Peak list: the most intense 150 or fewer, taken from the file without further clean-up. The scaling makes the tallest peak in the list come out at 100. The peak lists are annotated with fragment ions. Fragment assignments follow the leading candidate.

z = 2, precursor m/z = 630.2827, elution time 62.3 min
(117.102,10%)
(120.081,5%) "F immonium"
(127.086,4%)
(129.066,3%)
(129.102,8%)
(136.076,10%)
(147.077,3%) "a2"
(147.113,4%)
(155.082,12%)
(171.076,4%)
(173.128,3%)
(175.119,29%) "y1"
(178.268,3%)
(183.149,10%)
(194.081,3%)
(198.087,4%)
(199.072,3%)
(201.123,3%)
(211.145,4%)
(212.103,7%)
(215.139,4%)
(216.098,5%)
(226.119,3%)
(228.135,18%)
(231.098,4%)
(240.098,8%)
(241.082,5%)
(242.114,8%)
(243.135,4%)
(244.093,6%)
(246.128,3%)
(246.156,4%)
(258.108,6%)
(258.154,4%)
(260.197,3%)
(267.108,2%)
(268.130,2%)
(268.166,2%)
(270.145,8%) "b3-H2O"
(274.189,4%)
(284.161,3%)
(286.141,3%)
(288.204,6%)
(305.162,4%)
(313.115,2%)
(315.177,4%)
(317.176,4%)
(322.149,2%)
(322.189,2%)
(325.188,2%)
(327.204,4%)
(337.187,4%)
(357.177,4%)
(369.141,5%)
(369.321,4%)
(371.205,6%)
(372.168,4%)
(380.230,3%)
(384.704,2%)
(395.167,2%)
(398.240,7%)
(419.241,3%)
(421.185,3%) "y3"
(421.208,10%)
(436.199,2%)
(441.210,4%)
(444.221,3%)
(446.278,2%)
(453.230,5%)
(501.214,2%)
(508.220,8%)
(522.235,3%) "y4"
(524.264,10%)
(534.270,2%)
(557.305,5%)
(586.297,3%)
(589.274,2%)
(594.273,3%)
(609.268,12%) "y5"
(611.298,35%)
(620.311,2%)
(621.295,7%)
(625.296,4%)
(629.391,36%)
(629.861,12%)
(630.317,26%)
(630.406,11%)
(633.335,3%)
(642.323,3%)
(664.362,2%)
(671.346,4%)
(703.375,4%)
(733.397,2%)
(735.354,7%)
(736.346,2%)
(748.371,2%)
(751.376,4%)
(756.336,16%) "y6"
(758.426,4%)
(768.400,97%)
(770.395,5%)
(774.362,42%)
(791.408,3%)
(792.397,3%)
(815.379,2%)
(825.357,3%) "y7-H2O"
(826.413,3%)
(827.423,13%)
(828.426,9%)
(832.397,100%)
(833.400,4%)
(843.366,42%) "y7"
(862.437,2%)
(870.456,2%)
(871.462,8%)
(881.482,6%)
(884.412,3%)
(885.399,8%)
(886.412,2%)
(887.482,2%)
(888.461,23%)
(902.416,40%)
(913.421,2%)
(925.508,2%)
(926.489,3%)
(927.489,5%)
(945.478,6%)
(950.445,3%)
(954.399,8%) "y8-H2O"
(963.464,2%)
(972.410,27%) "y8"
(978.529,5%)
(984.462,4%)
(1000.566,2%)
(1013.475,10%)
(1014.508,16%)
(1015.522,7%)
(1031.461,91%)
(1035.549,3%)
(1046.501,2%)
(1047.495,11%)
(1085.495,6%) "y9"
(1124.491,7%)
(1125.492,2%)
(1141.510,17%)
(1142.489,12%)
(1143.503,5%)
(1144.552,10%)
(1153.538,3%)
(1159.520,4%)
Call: SSLESFSTMDR (confidence 0.90)
Molecular formula: C51H82N14O21S
Calculated monoisotopic mass: 1258.5500 Da
Precursor mass error: +0.7 ppm
Bond coverage: 8 of 10
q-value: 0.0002
Protein: Uncharacterized protein (g.31184, A0A1B6G6K0)
Position in protein: 8-18
Observed mass: 1258.551 Da
Probable second peptide in the scan: VQEQYSAMFR/2 at m/z 629.80, with 228.135 b2, 322.189 y2, 357.177 b3, 453.230 y3, 524.264 y4, 611.298 y5, 774.362 y6, 902.416 y7, 1031.461 y8, 1159.520 y9

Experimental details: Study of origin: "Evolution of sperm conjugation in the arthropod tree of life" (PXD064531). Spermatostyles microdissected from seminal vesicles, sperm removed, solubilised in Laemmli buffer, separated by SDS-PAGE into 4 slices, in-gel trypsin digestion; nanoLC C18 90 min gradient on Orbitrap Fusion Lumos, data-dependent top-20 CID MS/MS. Recorded for this sample: organism: Cuerna striata; material: spermatostyles (pooled from several males); extract: SDS-PAGE gel slice, in-gel tryptic digest; fraction: gel slice 2. Enzymatic digestion was performed using trypsin. Acquisition was done on Orbitrap Fusion Lumos.